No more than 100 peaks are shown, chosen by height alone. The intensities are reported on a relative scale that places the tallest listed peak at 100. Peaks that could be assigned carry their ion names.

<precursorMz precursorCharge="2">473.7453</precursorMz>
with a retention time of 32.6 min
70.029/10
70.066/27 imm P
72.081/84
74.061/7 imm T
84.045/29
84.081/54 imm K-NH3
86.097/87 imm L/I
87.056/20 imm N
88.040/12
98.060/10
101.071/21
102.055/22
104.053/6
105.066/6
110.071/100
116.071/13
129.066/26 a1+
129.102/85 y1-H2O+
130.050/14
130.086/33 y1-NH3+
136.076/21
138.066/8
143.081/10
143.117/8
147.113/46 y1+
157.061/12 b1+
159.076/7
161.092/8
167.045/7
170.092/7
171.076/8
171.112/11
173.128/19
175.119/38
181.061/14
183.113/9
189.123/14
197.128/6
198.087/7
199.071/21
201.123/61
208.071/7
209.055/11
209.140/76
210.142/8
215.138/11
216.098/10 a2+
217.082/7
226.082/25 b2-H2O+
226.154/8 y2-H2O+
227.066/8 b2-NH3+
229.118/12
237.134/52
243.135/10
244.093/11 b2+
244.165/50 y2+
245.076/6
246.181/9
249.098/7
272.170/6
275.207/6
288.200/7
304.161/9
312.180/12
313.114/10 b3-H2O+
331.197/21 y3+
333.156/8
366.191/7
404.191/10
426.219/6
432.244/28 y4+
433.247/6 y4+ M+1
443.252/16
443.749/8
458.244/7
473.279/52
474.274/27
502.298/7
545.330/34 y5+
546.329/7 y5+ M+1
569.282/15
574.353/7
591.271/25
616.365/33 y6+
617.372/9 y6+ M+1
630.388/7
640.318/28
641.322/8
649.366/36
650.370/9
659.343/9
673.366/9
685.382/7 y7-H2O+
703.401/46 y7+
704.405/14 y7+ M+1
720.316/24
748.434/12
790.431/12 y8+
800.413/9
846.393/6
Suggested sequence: [+42.0106]-NSSAITSPK [probable]
Matched intensity: 38%
Taxon: Mus musculus

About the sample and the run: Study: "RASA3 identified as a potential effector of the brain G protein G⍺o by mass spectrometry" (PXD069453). Sample from Mus musculus. Experimental condition: material: whole brain lysate immunoprecipitate; treatment: anti-Gαo IP, GDP; dose: 100 µM nucleotide; extract: gel plug in-gel tryptic digest. Enzyme: trypsin. Fragment spectra were generated by HCD and measured on Q Exactive Plus.